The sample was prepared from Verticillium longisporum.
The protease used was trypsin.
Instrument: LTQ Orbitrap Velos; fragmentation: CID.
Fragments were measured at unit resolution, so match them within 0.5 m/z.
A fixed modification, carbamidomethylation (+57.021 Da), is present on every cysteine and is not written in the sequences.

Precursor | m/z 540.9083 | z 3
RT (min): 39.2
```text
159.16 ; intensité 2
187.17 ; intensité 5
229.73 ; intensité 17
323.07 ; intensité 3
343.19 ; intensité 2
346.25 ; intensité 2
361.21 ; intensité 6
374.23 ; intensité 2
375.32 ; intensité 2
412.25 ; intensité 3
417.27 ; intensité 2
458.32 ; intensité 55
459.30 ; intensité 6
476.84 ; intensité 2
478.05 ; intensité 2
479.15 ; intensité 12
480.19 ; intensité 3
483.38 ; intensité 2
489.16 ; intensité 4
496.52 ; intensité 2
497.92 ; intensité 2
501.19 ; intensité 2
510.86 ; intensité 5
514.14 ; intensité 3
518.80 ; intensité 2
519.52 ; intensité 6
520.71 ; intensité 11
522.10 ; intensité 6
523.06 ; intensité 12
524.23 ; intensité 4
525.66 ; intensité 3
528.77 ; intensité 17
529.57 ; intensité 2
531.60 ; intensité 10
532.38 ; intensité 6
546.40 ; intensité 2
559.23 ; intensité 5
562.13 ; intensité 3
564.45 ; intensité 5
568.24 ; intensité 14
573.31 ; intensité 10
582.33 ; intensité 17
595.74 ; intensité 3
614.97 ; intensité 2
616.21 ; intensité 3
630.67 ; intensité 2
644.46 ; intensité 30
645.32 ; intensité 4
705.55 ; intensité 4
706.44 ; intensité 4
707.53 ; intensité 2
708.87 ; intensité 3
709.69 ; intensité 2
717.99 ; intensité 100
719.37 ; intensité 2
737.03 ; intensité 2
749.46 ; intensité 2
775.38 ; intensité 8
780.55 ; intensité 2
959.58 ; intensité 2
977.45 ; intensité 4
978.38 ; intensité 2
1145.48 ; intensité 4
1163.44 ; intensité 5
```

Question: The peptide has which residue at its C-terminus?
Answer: R, that is, arginine.

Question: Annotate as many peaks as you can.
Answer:
717.99: y_12^2
458.32: y_4
644.46: y_5 or y_11^2
582.33: b_10^2
229.73: y_4^2
479.15: y_12^3
573.31: b_10-H2O^2
775.38: y_13^2
361.21: y_3
459.30: y_4 13C
1163.44: b_10
187.17: b_2
977.45: b_9
978.38: b_9 13C

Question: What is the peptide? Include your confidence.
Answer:
1. ADFGKPMDDWPGER, probability 99%